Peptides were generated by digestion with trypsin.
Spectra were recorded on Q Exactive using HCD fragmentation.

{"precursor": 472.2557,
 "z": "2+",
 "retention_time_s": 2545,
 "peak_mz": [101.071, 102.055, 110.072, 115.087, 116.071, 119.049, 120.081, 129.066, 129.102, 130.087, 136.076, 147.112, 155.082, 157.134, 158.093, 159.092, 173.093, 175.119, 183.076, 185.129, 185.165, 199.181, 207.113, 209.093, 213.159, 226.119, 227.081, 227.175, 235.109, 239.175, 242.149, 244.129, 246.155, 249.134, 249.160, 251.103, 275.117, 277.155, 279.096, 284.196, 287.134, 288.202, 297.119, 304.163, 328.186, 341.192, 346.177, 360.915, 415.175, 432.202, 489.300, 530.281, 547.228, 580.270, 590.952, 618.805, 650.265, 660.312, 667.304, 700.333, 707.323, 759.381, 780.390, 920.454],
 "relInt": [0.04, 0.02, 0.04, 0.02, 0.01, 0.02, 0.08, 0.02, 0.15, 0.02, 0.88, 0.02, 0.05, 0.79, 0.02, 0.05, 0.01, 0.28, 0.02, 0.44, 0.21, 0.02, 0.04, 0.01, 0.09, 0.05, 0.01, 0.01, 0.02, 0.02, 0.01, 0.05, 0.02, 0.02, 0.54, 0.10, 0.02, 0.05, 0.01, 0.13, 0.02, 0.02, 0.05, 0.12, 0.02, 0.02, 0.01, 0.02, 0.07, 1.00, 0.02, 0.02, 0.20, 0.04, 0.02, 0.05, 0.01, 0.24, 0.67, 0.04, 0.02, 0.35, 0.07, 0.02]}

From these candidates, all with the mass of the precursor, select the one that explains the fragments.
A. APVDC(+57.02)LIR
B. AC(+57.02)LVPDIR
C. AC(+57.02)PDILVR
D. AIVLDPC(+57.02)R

Option D.

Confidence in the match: 0.99
Peaks accounted for:
175.119 → y1
432.202 → y3
547.228 → y4
660.312 → y5
759.381 → y6
185.129 → b2
284.196 → b3
158.093 → y1-17
415.175 → y3-17
157.134 → a2
185.165 → int(IV-28)
213.159 → int(IV)
328.186 → int(VLD)